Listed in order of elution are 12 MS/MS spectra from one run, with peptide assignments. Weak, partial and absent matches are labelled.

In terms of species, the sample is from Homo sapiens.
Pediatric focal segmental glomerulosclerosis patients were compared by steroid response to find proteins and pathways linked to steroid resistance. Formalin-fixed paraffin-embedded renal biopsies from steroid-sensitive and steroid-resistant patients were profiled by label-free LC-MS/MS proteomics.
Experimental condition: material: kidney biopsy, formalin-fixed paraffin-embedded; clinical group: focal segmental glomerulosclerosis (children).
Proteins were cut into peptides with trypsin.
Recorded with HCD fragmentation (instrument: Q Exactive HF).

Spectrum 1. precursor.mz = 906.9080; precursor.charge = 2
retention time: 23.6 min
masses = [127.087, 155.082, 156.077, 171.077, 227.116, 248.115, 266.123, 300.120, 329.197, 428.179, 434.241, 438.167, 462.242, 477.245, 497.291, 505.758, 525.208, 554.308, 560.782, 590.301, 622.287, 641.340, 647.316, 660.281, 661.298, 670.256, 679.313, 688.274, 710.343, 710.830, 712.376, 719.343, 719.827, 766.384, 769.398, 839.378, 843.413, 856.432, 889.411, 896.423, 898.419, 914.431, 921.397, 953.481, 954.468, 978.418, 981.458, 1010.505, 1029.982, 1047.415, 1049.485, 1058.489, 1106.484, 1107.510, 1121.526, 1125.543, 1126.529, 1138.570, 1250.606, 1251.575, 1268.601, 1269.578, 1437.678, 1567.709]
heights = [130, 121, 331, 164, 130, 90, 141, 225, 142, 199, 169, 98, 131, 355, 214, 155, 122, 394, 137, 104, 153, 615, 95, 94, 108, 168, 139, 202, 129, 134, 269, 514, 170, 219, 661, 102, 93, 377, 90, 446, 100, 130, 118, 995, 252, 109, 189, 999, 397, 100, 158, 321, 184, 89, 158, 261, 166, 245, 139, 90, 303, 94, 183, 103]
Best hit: GAHGDSYPFDGPGNTLAH
Conf.: fairly high
Intensity explained: 15% | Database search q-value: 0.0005 | Protein: Matrilysin (MMP7, P09237) | Neutral mass: 1811.801 Da
Ion assignments:
y1: 156.077
y2: 227.116
b3-H2O: 248.115
b3: 266.123
b5: 438.167
b6: 525.208
b7-H2O: 670.256
y13-H2O++: 679.313
b7: 688.274
y8: 766.384
b10: 1047.415
y11-H2O: 1107.510
y11: 1125.543

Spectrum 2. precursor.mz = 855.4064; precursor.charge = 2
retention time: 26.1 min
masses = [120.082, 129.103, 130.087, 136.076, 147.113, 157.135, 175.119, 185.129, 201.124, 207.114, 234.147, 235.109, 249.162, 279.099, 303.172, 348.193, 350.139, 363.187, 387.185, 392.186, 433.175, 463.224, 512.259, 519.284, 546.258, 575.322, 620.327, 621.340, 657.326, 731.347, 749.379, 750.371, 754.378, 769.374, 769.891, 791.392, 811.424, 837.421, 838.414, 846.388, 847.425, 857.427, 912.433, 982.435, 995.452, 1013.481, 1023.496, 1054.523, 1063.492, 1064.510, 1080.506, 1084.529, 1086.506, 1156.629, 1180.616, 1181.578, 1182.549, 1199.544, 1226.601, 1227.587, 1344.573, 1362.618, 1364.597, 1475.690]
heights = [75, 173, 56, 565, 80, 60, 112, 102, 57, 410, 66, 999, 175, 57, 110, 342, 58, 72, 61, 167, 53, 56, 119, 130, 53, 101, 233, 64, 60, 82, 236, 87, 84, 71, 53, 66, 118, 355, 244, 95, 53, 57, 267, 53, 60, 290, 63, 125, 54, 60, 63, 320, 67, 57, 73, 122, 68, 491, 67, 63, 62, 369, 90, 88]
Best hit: YALYDATYETK(fo)ESK
Conf.: fairly high
Intensity explained: 63% | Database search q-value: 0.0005 | Neutral mass: 1708.798 Da
Ion assignments:
y1-H2O: 129.103
y1-NH3: 130.087
Imm-Y: 136.076
y1: 147.113
int. AL-CO: 157.135
int. AL: 185.129
a2: 207.114
y2: 234.147
b2: 235.109
int. YD: 279.099
b3: 348.193
y3: 363.187
int. ETK(fo): 387.185
int. LYD: 392.186
y4: 519.284
y5: 620.327
y6-H2O: 731.347
y6: 749.379
parent-H2O++: 846.388
y7: 912.433
y8: 1013.481
y9: 1084.529
y10: 1199.544
y11: 1362.618
y12: 1475.690

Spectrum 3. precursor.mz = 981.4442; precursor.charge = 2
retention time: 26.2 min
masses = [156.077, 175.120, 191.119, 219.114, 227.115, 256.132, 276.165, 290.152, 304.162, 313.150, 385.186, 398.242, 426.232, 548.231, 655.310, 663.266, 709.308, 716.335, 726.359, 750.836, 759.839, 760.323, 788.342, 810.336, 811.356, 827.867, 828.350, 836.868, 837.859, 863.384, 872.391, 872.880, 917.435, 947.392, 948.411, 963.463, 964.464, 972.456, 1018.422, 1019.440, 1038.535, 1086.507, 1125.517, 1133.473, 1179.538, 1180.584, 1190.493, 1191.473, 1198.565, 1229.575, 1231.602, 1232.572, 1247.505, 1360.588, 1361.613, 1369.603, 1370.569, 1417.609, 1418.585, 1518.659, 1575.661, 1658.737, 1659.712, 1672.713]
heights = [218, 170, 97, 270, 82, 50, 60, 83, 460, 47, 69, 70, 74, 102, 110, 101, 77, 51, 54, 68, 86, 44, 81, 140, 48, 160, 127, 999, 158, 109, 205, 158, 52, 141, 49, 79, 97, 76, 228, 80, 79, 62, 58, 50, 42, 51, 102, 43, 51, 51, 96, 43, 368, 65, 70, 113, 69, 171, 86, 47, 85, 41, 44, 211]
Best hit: AFAPGTGLGGDAHFDEDER
Conf.: high
Intensity explained: 67% | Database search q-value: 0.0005 | Protein: Matrilysin (MMP7, P09237) | Neutral mass: 1960.874 Da
Ion assignments:
y1: 175.120
a2: 191.119
b2: 219.114
int. PGT: 256.132
b3: 290.152
y2: 304.162
int. PGTG: 313.150
y4: 548.231
y5: 663.266
y13++: 709.308
y14-H2O++: 750.836
y14++: 759.839
y15++: 788.342
y6: 810.336
y16-H2O++: 827.867
y16-NH3++: 828.350
y16++: 836.868
y17-H2O++: 863.384
y17++: 872.391
y7: 947.392
parent-H2O++: 972.456
y8: 1018.422
y9: 1133.473
y10: 1190.493
y11: 1247.505
y12: 1360.588
y13: 1417.609
y14: 1518.659
y15: 1575.661
b17: 1658.737
y16: 1672.713

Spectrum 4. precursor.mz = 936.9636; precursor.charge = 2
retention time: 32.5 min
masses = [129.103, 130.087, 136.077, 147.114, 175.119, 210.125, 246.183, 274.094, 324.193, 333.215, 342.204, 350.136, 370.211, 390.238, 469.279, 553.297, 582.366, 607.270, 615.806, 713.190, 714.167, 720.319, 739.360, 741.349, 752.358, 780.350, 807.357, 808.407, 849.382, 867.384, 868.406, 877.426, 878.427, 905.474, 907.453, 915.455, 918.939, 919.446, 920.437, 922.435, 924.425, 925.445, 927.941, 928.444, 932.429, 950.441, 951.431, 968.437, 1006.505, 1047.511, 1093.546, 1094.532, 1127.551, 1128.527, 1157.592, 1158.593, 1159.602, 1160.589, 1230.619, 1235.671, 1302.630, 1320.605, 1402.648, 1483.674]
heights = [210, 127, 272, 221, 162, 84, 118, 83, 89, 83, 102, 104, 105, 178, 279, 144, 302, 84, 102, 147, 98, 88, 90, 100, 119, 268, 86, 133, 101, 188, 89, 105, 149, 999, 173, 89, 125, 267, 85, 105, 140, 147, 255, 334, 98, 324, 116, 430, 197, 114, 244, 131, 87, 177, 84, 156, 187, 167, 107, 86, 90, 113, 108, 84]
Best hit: (fo)-LSLEGDHSTPPSAYGSVK
Conf.: fairly high
Intensity explained: 51% | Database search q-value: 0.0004 | Neutral mass: 1871.913 Da
Ion assignments:
y1-H2O: 129.103
y1-NH3: 130.087
Imm-Y: 136.077
y1: 147.114
y2: 246.183
b3-H2O: 324.193
y3: 333.215
b3: 342.204
y4: 390.238
y5: 553.297
y12++: 615.806
a7: 752.358
b7: 780.350
y8: 808.407
b8-H2O: 849.382
b8: 867.384
y9: 905.474
parent-H2O++: 927.941
parent-NH3++: 928.444
b9: 968.437
y10: 1006.505
y11: 1093.546
y12: 1230.619
b13: 1320.605
y14: 1402.648
b14: 1483.674

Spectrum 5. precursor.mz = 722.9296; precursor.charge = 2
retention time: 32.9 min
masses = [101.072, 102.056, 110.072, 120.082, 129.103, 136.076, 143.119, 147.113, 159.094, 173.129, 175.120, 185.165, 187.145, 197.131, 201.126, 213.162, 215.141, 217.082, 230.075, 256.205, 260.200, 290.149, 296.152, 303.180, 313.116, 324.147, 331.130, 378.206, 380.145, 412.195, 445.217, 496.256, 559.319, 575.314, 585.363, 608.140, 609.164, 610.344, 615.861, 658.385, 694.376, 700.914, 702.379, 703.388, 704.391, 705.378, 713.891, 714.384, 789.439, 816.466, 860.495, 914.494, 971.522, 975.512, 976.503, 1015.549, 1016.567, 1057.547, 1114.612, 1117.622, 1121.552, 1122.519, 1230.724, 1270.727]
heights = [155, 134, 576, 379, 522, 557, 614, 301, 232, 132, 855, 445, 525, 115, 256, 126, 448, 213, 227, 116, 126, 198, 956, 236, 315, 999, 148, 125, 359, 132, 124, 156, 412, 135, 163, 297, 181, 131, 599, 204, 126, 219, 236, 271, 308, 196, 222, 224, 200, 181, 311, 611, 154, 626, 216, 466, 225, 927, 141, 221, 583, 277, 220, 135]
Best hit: TILK(me)DATLTALDR
Conf.: fairly high
Intensity explained: 26% | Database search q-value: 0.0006 | Protein: Trifunctional enzyme subunit alpha, mitochondrial (HADHA, P40939) | Neutral mass: 1443.845 Da
Ion assignments:
y1: 175.120
a2: 187.145
b2-H2O: 197.131
b2: 215.141
y2: 290.149
y10++: 559.319
y5: 575.314
b5: 585.363
y11++: 615.861
y7: 789.439
y8: 860.495
y9: 975.512
y10: 1117.622
y11: 1230.724
b12: 1270.727

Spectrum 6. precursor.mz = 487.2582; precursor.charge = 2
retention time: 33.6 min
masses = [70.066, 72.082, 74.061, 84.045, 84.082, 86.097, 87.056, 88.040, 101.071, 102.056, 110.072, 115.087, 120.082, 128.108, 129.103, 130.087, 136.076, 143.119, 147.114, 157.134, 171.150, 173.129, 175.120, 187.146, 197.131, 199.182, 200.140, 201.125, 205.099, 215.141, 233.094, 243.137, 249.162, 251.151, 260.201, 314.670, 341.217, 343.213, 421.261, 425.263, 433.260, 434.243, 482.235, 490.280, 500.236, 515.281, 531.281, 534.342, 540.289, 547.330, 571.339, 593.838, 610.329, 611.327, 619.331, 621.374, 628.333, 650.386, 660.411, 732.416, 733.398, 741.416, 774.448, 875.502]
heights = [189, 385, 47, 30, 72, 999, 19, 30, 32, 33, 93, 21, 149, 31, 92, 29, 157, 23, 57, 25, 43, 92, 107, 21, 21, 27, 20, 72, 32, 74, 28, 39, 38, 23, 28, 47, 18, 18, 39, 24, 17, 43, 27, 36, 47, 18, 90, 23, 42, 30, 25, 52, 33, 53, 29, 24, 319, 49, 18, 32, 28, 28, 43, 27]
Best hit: (fo)-GFLPPASEK
Conf.: fairly high
Intensity explained: 52% | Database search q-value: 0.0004 | Neutral mass: 972.502 Da
Ion assignments:
Imm-P: 70.066
Imm-E-H2O: 84.045
Imm-K-NH3: 84.082
Imm-L/I: 86.097
Imm-E: 102.056
Imm-F: 120.082
y1-H2O: 129.103
y1-NH3: 130.087
y1: 147.114
a2: 205.099
b2: 233.094
y6++: 314.670
y5: 531.281
b5: 540.289
y6-H2O: 610.329
b6: 611.327
y6: 628.333
y7: 741.416

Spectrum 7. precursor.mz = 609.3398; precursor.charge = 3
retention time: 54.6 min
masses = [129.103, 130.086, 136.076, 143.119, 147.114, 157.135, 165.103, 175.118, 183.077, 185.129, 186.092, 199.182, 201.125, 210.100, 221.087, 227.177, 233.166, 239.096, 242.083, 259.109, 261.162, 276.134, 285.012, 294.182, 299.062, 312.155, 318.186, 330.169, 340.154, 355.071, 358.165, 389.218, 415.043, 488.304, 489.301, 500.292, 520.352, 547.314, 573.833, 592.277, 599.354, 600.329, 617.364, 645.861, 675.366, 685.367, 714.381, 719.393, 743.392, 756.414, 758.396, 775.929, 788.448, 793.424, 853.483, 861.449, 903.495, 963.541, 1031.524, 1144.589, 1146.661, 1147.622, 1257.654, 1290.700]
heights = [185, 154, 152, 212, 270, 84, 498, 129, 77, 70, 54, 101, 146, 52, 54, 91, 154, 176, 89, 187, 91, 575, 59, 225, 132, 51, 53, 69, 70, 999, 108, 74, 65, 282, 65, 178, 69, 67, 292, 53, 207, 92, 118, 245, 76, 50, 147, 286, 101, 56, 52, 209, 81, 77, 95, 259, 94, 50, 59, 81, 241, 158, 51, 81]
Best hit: FQLFGSPSGQK(me)DLLFK
Conf.: medium
Other candidates: FQLFGSPSGQKD(me)LLFK, very low
Localization is not certain.
Protein: Lactotransferrin (LTF, P02788) | Neutral mass: 1824.998 Da
Ion assignments, taking the likeliest candidate:
y1-H2O: 129.103
y1-NH3: 130.086
y1: 147.114
b2-NH3: 259.109
b2: 276.134
y2: 294.182
y5++: 318.186
b3: 389.218
y4: 520.352
y10++: 573.833
y5-H2O: 617.364
y12++: 645.861
y13++: 719.393
b14-NH3++: 758.396
y14++: 775.929
y10: 1146.661
y12: 1290.700

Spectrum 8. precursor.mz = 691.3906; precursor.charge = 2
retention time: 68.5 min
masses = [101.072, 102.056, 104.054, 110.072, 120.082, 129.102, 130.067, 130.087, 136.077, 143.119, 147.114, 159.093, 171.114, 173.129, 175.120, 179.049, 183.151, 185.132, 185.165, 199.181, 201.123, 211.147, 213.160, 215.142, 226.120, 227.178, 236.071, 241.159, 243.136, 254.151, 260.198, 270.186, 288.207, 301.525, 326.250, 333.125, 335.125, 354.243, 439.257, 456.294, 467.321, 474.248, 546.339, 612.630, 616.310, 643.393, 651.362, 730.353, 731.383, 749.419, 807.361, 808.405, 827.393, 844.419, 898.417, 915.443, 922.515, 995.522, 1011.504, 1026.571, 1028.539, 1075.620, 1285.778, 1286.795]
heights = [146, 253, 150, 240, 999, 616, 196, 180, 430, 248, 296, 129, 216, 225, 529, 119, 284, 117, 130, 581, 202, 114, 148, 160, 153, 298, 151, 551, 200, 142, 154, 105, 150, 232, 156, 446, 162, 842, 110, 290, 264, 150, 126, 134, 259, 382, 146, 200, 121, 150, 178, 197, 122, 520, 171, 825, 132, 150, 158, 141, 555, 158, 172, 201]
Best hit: (fo)-LVILANNC(cam)PALR
Conf.: fairly high
Intensity explained: 34% | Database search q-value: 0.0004 | Protein: Large ribosomal subunit protein eL30 (RPL30, P62888) | Neutral mass: 1380.767 Da
Ion assignments:
y1: 175.120
a2: 213.160
b2: 241.159
y2: 288.207
a3: 326.250
b3: 354.243
y4: 456.294
b4: 467.321
y6: 730.353
b7-NH3: 749.419
y7-NH3: 827.393
y7: 844.419
y8-NH3: 898.417
y8: 915.443
y9-NH3: 1011.504
y9: 1028.539

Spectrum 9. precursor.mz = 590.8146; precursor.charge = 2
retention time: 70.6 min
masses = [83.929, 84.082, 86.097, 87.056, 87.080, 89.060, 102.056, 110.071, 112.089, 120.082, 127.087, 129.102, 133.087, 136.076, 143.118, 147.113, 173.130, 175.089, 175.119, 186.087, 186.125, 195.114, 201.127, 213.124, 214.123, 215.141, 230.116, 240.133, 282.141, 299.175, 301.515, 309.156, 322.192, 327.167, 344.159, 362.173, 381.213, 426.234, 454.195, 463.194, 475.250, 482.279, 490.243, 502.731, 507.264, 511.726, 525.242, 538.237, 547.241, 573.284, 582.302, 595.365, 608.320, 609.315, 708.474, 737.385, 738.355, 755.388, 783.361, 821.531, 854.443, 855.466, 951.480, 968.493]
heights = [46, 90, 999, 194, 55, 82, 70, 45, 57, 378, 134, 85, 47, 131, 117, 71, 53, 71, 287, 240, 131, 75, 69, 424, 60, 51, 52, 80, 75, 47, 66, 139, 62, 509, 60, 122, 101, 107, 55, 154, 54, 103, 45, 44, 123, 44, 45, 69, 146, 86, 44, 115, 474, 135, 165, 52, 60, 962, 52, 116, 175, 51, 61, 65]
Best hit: (fo)-IANVFTNAFR
Conf.: fairly high
Intensity explained: 62% | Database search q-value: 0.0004 | Protein: Myeloperoxidase (MPO, P05164) | Neutral mass: 1179.615 Da
Ion assignments:
Imm-L/I: 86.097
Imm-N: 87.056
Imm-F: 120.082
y1: 175.119
int. AN: 186.087
b2-H2O: 195.114
b2: 213.124
a3: 299.175
b3-H2O: 309.156
y2: 322.192
b3: 327.167
b4: 426.234
y4-NH3: 490.243
y4: 507.264
parent-NH3++: 582.302
y5: 608.320
y6-H2O: 737.385
y6-NH3: 738.355
y6: 755.388
y7: 854.443
y8-NH3: 951.480
y8: 968.493

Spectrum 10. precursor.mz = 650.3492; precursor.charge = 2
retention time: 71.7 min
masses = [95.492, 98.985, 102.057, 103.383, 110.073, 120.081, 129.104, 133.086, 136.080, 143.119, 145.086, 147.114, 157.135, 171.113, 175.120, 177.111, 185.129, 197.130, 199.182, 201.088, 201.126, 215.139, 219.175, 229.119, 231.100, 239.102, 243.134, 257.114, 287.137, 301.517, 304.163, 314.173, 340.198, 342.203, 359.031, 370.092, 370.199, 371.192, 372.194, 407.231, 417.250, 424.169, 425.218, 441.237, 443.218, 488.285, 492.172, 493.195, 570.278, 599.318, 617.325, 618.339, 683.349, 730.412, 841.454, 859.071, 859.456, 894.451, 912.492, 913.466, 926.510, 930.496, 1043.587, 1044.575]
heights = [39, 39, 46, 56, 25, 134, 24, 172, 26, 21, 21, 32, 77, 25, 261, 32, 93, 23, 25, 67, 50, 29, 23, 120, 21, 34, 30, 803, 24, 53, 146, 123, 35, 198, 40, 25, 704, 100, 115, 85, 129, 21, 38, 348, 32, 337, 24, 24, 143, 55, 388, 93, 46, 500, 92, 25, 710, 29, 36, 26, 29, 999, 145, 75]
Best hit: (fo)-EVLAELEALER
Conf.: fairly high
Intensity explained: 80% | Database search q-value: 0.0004 | Protein: Phosphoenolpyruvate carboxykinase [GTP], mitochondrial (PCK2, Q16822) | Neutral mass: 1298.684 Da
Ion assignments:
Imm-E: 102.057
int. LA-CO: 157.135
y1: 175.120
int. LA: 185.129
int. AE: 201.088
int. EL-CO: 215.139
a2: 229.119
b2-H2O: 239.102
int. EL: 243.134
b2: 257.114
y2-NH3: 287.137
y2: 304.163
int. LAE: 314.173
a3: 342.203
b3: 370.199
y3: 417.250
b4: 441.237
int. AELE: 443.218
y4: 488.285
b5: 570.278
y5-H2O: 599.318
y5: 617.325
y6: 730.412
y7-H2O: 841.454
y7: 859.456
y8-H2O: 912.492
y8-NH3: 913.466
y8: 930.496
y9: 1043.587

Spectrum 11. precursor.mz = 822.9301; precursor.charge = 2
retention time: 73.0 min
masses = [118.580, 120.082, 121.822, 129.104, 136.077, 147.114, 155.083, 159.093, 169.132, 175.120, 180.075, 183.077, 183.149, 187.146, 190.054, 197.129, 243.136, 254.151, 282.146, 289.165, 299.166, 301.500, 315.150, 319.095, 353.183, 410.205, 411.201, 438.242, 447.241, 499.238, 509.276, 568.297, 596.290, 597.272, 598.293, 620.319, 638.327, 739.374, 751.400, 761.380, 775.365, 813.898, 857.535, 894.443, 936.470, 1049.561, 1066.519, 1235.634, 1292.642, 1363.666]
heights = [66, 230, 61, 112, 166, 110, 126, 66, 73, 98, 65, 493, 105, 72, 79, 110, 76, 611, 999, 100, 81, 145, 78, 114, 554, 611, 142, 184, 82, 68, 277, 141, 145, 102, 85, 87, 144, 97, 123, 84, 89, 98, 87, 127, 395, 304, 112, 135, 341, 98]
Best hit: (fo)-GPVAGWINALEAYQK
Conf.: fairly high
Intensity explained: 70% | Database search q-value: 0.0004 | Protein: Cytosolic non-specific dipeptidase (CNDP2, Q96KP4) | Neutral mass: 1643.846 Da
Ion assignments:
y1-H2O: 129.104
Imm-Y: 136.077
y1: 147.114
a2: 155.083
Imm-W: 159.093
int. PV-CO: 169.132
b2: 183.077
int. PV: 197.129
int. LE: 243.136
a3: 254.151
b3: 282.146
b4: 353.183
b5: 410.205
y3: 438.242
y4: 509.276
b6: 596.290
y5: 638.327
y6: 751.400
b9: 894.443
y8: 936.470
y9: 1049.561
y10: 1235.634
y11: 1292.642

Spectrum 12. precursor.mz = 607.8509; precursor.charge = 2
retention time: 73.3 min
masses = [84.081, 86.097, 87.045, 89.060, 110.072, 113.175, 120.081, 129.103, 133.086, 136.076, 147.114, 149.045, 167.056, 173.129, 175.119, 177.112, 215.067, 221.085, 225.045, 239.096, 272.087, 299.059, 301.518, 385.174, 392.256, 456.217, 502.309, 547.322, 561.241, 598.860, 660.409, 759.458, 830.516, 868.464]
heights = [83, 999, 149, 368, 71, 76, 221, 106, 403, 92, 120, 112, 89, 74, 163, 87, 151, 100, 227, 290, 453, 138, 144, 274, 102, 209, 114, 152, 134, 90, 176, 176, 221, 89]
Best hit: (fo)-ADGLAVIGVLMK
Conf.: fairly high
Intensity explained: 46% | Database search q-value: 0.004 | Protein: Carbonic anhydrase 1 (CA1, P00915) | Neutral mass: 1213.687 Da
Ion assignments:
Imm-K-NH3: 84.081
Imm-L/I: 86.097
y1-H2O: 129.103
y1: 147.114
b2: 215.067
b3: 272.087
b4: 385.174
b5: 456.217
y5: 547.322
y6: 660.409
y8: 830.516